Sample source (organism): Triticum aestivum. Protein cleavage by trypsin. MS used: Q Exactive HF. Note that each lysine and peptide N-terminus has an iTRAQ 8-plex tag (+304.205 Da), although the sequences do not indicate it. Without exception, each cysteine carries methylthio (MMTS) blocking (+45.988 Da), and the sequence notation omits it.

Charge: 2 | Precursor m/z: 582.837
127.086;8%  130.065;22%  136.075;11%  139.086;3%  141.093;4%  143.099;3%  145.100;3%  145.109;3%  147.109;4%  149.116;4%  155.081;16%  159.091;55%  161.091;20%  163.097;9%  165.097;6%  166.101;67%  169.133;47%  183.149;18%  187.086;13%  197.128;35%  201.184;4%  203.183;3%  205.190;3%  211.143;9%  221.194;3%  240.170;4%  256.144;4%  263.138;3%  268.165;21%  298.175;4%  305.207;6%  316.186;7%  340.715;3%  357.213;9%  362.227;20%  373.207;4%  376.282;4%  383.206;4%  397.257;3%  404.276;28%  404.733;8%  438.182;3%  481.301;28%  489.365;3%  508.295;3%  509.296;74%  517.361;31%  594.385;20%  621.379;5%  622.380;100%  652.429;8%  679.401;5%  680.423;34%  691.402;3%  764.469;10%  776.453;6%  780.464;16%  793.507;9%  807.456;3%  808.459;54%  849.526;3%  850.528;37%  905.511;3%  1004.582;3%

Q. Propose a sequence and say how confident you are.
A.
- GFIWPVAA, probability 98%

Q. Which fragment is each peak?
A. immonium W 159.09, y2 161.09, internal-PVA 268.17, y4 357.21, b1 362.23, internal-WPV 383.21, a2 481.30, b2 509.30, a3 594.39, b3 622.38, a4 780.46, b4 808.46, b5 905.51, b6 1004.58